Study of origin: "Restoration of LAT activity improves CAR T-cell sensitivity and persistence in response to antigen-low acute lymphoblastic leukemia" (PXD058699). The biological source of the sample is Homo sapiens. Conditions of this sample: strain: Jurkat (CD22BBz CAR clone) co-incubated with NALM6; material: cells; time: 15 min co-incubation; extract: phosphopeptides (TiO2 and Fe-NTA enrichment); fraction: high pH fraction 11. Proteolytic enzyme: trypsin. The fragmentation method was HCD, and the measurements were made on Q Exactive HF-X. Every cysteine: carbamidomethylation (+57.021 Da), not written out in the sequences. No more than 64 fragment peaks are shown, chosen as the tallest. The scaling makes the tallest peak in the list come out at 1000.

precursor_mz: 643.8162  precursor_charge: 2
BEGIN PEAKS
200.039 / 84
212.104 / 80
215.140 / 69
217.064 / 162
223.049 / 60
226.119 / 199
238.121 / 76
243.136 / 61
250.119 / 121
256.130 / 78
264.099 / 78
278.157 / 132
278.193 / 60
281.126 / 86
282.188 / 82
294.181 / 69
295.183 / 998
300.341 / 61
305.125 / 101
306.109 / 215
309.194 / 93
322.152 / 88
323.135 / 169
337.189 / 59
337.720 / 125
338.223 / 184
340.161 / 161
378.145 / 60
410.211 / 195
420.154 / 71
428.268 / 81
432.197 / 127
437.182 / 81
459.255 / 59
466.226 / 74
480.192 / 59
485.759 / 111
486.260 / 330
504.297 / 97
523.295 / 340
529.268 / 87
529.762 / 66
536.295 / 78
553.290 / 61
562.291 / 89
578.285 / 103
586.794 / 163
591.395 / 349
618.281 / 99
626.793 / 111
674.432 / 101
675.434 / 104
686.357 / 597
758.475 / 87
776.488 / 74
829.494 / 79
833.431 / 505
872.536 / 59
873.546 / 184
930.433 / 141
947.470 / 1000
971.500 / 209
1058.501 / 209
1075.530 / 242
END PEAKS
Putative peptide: NPQNFYLDNR[Label:13C(6)]
P(correct): 99%
Elemental formula: C50[13C]6H81N17O18; Calculated mass: 1285.6147 Da; Bond coverage: 8 of 9; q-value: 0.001; Source protein: Amyloid beta A4 precursor protein-binding family B member 1-interacting protein (APBB1IP, Q7Z5R6); Species: Homo sapiens; Observed mass: 1285.618 Da
Labelled peaks:
212.104: b_2
226.119: int. PQ
278.157: y_2-NH3
295.183: y_2
322.152: b_3-H2O
323.135: b_3-NH3
340.161: b_3
410.211: y_3
437.182: b_4-NH3
523.295: y_4
529.268: y_8-H2O^2
578.285: y_9-NH3^2
586.794: y_9^2
686.357: y_5
833.431: y_6
947.470: y_7
1058.501: y_8-NH3
1075.530: y_8